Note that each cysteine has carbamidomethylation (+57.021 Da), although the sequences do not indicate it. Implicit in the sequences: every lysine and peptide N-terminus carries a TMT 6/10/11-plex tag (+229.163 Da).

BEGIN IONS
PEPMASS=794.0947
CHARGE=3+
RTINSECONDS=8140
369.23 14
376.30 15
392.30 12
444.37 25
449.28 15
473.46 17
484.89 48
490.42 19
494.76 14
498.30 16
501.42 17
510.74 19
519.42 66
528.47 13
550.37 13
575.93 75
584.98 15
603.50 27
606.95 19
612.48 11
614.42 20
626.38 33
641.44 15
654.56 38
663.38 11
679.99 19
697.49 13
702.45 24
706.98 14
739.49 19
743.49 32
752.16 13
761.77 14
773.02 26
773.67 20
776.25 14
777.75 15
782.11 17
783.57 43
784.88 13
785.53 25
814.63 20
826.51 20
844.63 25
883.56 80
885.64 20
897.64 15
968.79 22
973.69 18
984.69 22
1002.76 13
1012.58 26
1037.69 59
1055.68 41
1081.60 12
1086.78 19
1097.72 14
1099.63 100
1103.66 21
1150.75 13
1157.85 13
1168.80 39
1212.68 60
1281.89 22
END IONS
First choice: TLPLENASILSEGSLQEGHR 99%
Molecular formula: C99[13C]4H171N28[15N]O35
Theoretical neutral mass: 2379.2597 Da
Backbone bonds with an ion: 17 of 19
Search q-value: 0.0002
From protein: Probable RNA-binding protein 18 (RBM18, Q96H35)
Position in protein: 7-26
Measured neutral mass: 2379.262 Da
Peak assignments: {"1099.63": "y10+", "883.56": "y8+", "1212.68": "y11+", "1037.69": "b8-H2O+", "484.89": "b7++", "783.57": "b5+", "1055.68": "b8+", "1168.80": "b9+", "654.56": "b4+", "626.38": "y5+", "1012.58": "y9+", "444.37": "b2+", "1281.89": "b10+", "968.79": "b7+ or y18++", "1103.66": "b19++", "826.51": "y7+", "614.42": "y17+++", "606.95": "y11++", "739.49": "y6+", "498.30": "y4+", "897.64": "b6+", "641.44": "b10++", "706.98": "y13++", "369.23": "y3+", "550.37": "y10++", "1150.75": "b9-H2O+", "1081.60": "y10-H2O+", "663.38": "y12++"}

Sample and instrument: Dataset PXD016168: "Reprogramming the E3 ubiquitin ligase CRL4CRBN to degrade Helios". Taxonomy: Homo sapiens. The study develops small-molecule molecular glues that reprogram the CRL4-CRBN E3 ligase to degrade the Treg transcription factor Helios. Global proteomics in Jurkat cells treated with DMSO (triplicate) or 1 µM of compound ALV1 or ALV2 for 4 hours assesses degradation selectivity, with all conditions multiplexed in one TMT 11-plex pool analysed as 24 fractions. Digestion of the proteins employed trypsin. Note that the data were acquired on Orbitrap Fusion Lumos with CID fragmentation. Fragment m/z values are accurate only to about 0.5.